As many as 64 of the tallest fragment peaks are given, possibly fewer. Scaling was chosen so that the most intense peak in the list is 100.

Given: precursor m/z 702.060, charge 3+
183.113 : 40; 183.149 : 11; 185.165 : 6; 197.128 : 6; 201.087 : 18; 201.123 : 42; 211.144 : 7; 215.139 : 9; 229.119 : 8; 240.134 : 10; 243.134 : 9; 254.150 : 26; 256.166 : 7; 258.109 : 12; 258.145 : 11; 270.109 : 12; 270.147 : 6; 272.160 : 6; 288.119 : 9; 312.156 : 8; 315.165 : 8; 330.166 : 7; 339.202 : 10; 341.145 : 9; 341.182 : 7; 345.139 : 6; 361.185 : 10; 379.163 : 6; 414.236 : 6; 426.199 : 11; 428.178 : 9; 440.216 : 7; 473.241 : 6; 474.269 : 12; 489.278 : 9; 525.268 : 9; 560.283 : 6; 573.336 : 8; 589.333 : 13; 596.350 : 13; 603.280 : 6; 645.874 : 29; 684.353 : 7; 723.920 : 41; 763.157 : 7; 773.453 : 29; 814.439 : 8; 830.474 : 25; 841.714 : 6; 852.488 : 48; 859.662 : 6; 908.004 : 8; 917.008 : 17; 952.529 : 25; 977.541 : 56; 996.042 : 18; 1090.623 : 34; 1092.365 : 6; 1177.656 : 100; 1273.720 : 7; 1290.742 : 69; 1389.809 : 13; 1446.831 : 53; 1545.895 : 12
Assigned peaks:
  361.185 y3
  474.269 y4
  573.336 y5
  830.474 y7
  977.541 y8
  489.278 y8^2
  1090.623 y9
  1177.656 y10
  589.333 y10^2
  1290.742 y11
  645.874 y11^2
  1389.809 y12
  1446.831 y13
  723.920 y13^2
  1545.895 y14
  773.453 y14^2
  852.488 y16^2
  917.008 y17^2
  952.529 y18^2
  996.042 y19^2
  201.123 b2
  272.160 b3
  1273.720 y11-17
  908.004 y17-18^2
  183.113 b2-18
  254.150 b3-18
  440.216 b5-18
  201.087 int(AE)
  229.119 int(EV)
  240.134 int(KE-18)
  256.166 int(VGV)
  258.109 int(AEG)
  258.145 int(KE)
  270.109 int(SAE-18)
  288.119 int(SAE)
  315.165 int(GTVG)
  345.139 int(SAEG)
Plausible peptides: {"LSAEGTVGVISLFKEVLGER": "99%"}
PTMs: none
Formula: C94H158N24O30
Monoisotopic mass: 2103.1576 Da
Matched intensity: 81%
Bond coverage: 15 of 19
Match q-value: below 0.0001
Protein's organism: Chlorobaculum tepidum
Order not shown by the fragments: G5-T6, K14-E15, G18-R20

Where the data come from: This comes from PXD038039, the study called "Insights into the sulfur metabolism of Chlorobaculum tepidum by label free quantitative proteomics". The sample was prepared from Chlorobaculum tepidum TLS. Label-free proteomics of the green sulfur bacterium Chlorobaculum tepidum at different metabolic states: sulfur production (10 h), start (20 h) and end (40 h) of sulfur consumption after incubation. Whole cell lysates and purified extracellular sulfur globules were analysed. The sample: material: whole cell lysate; time: 40 hours post incubation. Digestion of the proteins employed trypsin. The fragmentation method was HCD.